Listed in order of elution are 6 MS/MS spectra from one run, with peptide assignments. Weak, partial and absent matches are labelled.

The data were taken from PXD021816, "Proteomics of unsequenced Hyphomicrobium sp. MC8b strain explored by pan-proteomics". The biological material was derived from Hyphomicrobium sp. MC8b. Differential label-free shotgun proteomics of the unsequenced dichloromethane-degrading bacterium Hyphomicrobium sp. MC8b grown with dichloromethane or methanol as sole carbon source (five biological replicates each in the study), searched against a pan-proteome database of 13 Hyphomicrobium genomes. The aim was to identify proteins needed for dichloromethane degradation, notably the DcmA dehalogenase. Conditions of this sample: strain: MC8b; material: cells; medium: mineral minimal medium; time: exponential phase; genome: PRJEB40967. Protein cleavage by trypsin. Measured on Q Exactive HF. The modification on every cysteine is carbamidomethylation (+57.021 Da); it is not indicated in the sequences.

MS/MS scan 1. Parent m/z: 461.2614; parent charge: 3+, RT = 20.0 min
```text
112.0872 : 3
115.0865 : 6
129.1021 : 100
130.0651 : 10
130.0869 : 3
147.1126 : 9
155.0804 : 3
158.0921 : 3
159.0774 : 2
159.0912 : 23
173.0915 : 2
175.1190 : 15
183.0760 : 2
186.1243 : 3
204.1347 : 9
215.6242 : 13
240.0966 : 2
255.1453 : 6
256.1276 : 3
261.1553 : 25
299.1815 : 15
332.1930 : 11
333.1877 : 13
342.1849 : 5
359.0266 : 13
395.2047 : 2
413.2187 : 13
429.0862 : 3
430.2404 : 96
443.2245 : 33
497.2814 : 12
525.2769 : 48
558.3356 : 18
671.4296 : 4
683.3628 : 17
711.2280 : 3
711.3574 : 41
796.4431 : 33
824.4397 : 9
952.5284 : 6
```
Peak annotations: no assignments
Suggested sequence: no peptide assigned

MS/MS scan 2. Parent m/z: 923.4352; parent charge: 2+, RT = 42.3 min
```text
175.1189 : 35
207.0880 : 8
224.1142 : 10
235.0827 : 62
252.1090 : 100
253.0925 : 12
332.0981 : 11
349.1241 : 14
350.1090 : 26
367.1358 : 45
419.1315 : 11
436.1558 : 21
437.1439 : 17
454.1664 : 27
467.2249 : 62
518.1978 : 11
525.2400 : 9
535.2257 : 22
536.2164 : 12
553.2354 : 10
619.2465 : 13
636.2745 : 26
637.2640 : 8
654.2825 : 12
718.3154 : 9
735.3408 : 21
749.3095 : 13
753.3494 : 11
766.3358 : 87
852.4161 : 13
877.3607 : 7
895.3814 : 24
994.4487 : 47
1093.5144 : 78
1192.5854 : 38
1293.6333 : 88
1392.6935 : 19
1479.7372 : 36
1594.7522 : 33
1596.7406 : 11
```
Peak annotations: 175.12 (y1) | 1293.63 (y11) | 1392.69 (y12) | 1479.74 (y13) | 1594.75 (y14) | 252.11 (b2) | 367.14 (b3) | 454.17 (b4) | 553.24 (b5) | 235.08 (b2-NH3) | 349.12 (b3-H2O) | 350.11 (b3-NH3) | 436.16 (b4-H2O) | 437.14 (b4-NH3) | 535.23 (b5-H2O) | 536.22 (b5-NH3) | 224.11 (a2) | 525.24 (a5) | 253.09 (internal HD)
Suggested sequence: NHDSVAVIVET[Formyl]EDYAR (confidence 0.35)

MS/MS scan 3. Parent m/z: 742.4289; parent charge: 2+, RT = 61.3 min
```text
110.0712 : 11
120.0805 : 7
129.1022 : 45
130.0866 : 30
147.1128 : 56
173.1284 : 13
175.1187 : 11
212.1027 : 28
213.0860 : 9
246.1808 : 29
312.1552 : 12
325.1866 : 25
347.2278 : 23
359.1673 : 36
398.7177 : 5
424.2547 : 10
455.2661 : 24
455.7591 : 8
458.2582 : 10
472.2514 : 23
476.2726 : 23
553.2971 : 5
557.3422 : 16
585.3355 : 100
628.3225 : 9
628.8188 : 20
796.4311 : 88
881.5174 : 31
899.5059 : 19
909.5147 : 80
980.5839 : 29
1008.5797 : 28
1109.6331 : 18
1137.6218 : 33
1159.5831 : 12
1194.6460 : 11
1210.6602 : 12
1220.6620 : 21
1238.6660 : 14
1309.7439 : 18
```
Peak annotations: no assignments
Suggested sequence: none found

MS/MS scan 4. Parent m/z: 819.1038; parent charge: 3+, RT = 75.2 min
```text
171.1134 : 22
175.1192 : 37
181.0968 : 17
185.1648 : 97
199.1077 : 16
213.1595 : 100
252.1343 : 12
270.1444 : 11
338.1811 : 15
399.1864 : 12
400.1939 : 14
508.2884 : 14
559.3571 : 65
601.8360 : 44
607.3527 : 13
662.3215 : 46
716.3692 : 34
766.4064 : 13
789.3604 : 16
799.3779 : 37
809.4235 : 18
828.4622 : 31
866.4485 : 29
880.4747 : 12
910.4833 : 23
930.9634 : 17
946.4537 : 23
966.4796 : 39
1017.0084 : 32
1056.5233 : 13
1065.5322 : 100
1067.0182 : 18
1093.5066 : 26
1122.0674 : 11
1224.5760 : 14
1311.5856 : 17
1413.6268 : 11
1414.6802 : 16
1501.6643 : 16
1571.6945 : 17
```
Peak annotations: no assignments
Suggested sequence: unknown

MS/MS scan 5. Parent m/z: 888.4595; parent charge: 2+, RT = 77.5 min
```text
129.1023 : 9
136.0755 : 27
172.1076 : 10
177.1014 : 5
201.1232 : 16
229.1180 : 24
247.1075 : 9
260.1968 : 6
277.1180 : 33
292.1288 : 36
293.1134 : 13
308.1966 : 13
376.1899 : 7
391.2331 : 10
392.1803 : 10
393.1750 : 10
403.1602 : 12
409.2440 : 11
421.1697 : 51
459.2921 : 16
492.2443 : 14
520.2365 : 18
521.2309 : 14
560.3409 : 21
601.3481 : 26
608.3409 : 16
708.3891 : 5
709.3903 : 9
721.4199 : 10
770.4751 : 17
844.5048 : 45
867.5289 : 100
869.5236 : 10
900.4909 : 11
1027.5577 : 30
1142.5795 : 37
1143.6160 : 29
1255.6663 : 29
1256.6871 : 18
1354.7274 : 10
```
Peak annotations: 260.20 (y2) | 459.29 (y4) | 560.34 (y5) | 770.48 (y7) | 867.53 (y8) | 1027.56 (y9) | 1142.58 (y10) | 1255.67 (y11) | 1354.73 (y12) | 292.13 (b3) | 421.17 (b4) | 520.24 (b5) | 129.10 (y1-H2O) | 403.16 (b4-H2O) | 393.18 (a4) | 492.24 (a5) | 201.12 (internal EV-CO) | 229.12 (internal EV) | 277.12 (internal FE) | 308.20 (internal PPL) | 409.24 (internal PPLT) | 608.34 (internal PPLTAQ)
Suggested sequence: SGFEVIDCPPLTAQLK isolated at M+1 (confidence 0.99)
Molecular formula: C79H127N19O25S
Residues the ladder does not order: S1-F3, P10-L11, A13-Q14, L15-K16

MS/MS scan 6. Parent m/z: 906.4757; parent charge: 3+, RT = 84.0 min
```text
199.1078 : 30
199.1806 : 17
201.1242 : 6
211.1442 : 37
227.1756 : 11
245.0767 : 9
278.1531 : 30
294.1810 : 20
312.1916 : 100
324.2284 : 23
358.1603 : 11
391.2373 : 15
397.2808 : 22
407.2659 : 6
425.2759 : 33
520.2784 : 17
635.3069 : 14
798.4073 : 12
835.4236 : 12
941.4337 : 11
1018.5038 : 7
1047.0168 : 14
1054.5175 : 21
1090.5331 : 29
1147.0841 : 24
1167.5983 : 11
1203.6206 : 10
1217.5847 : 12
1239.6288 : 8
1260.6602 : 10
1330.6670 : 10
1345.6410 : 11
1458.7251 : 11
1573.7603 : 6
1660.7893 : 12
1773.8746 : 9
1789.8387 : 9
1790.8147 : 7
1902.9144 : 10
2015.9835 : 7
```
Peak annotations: 835.42 (y7) | 1239.63 (y10) | 1018.50 (y17^2+) | 1047.02 (y18^2+) | 1090.53 (y19^2+) | 1203.62 (y21^2+) | 199.11 (b2) | 312.19 (b3) | 425.28 (b4) | 294.18 (b3-H2O) | 407.27 (b4-H2O) | 397.28 (a4) | 199.18 (internal LI-CO) | 201.12 (internal IS) | 211.14 (internal PL) | 227.18 (internal LI) | 245.08 (internal ED) | 324.23 (internal PLI) | 358.16 (internal LED)
Suggested sequence: TPLIISGPLEDRADLYQQ[Deamidated]IDALM[Oxidation]K (confidence 0.75) / TPLIISGP[Oxidation]LEDRADLYQQ[Deamidated]IDALMK (confidence 0.05)